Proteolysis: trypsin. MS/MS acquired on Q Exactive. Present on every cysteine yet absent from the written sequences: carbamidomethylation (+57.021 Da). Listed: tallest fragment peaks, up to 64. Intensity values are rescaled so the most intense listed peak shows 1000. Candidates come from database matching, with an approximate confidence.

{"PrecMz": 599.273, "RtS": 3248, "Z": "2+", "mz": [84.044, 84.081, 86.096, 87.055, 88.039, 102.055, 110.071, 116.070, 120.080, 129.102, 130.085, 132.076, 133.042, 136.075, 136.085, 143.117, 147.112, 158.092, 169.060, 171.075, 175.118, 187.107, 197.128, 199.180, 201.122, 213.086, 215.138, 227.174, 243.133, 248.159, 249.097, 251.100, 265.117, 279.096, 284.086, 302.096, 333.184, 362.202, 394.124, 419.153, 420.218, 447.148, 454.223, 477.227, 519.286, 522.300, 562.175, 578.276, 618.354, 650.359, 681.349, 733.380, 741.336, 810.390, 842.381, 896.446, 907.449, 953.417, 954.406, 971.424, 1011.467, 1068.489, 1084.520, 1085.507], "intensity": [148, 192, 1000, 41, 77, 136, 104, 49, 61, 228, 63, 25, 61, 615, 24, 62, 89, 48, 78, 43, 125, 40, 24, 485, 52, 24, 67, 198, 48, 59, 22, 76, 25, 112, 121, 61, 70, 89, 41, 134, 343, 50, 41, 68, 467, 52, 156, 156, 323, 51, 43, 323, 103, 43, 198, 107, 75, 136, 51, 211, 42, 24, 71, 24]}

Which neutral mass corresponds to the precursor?
1196.531 Da [(m/z − 1.00728) × 2].

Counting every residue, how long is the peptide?
11 amino acid residues.

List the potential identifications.
EGDYDVVSGTR
Conf.: 99%

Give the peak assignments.
imm. E-H2O (84.044), imm. D (88.039), a1 (102.055), imm. Y (136.075), y1-NH3 (158.092), b2-H2O (169.060), y1 (175.118), b3-H2O (284.086), b3 (302.096), y3 (333.184), internal-DYD (394.124), y4 (420.218), b4-H2O (447.148), y5 (519.286), b5-H2O (562.175), y6 (618.354), y7 (733.380), y8 (896.446), y9 (1011.467), y10 (1068.489)

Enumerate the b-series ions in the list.
b3.

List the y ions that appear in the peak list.
y1, y3, y4, y5, y6, y7, y8, y9 and y10.

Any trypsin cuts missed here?
Zero missed sites.

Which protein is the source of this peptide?
Dolichol-phosphate mannosyltransferase subunit 1 (MEDL_40196, A0A8S3T029), residues 84 to 94; number of other genes with the same peptide: 1.